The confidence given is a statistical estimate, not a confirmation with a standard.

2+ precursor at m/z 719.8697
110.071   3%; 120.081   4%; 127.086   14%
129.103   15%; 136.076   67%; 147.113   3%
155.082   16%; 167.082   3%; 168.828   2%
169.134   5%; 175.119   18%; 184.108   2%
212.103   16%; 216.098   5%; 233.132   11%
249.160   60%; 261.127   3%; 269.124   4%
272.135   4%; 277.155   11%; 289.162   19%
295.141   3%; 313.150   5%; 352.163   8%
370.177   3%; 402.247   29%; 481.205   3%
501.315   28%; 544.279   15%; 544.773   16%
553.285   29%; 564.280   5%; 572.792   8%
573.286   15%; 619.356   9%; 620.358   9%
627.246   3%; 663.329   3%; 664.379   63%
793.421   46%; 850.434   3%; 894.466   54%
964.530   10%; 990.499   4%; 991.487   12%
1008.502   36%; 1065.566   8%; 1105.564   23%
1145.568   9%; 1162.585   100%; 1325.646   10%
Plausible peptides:
1. LYGPNTEYVINR, confident, 99%
PTMs: none | Monoisotopic mass: 1437.7252 Da | Mass error: -0.3 ppm | Backbone bonds with an ion: 10 of 11 | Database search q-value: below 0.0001 | Protein's organism: Solanum lycopersicum | Measured neutral mass: 1437.725 Da
Explained peaks: y1 = 175.119, y2 = 289.162, y3 = 402.247, y4 = 501.315, y5 = 664.379, y6 = 793.421, y7 = 894.466, y9 = 1105.564, y9^2 = 553.285, y10 = 1162.585, y11 = 1325.646, y11^2 = 663.329, b2 = 277.155, y2-17 = 272.135, y8-18 = 990.499, y8-17 = 991.487, y9-18^2 = 544.279, y9-17^2 = 544.773, y10-17 = 1145.568, y10-18^2 = 572.792, y10-17^2 = 573.286, a2 = 249.160, internal GP-28 = 127.086, internal GP = 155.082, internal PN-28 = 184.108, internal PN = 212.103, internal NT = 216.098, internal GPN = 269.124, internal PNT-18 = 295.141, internal PNT = 313.150, Imm-Y = 136.076

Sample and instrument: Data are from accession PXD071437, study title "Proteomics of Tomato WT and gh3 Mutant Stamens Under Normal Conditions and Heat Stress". Source species: Solanum lycopersicum. Sample conditions: strain: Micro-Tom; material: stamens from 10 mm floral buds. Peptides were produced with trypsin as the protease. MS/MS acquired on Q Exactive.